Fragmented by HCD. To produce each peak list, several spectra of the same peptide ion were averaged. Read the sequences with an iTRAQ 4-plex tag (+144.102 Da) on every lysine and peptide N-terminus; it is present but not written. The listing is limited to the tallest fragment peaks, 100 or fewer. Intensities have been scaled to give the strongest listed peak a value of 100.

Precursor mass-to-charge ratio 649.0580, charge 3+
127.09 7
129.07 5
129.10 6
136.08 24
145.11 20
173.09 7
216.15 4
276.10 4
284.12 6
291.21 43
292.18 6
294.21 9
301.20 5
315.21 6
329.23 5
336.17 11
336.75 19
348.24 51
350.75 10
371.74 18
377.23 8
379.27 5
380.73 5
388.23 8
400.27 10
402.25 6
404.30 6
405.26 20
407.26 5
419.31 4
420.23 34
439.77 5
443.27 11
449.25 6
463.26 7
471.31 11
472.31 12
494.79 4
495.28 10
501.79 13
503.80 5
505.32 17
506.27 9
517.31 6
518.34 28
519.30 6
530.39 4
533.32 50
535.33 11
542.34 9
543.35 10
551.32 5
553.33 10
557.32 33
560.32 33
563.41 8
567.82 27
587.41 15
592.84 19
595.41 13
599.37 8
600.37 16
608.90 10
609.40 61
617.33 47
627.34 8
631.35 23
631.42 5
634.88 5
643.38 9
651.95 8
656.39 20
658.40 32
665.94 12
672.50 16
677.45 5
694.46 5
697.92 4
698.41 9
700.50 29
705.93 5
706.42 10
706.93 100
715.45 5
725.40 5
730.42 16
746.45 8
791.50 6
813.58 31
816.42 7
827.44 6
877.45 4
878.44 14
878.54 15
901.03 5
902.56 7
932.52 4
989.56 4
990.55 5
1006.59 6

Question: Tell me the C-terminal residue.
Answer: Lysine, symbol K.

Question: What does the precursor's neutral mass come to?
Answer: Applying (m/z − 1.00728) × 3 yields 1944.152 Da.

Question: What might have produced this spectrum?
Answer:
* FQIPPLVQSNNKK	very high

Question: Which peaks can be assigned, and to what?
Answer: 145.11 = tag ion; 291.21 = y1; 292.18 = b1; 407.26 = int(PPLV); 420.23 = b2; 439.77 = y5(2+); 495.28 = y6-NH3(2+); 503.80 = y6(2+); 505.32 = a3; 533.32 = b3; 553.33 = y7(2+); 563.41 = y2; 643.38 = parent-NH3(3+); 658.40 = y9(2+); 677.45 = y3; 697.92 = y10-H2O(2+); 698.41 = y10-NH3(2+); 706.93 = y10(2+); 791.50 = y4; 878.54 = y5; 989.56 = y6-NH3; 990.55 = y6-NH3 M+1; 1006.59 = y6

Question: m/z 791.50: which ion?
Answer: It is y4 at m/z 791.50: the last 4 residues (NNKK), charge 1+.

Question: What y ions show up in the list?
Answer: y1, y2, y3, y4, y5, y6, y7, y9 and y10.

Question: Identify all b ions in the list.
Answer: b1, b2 and b3.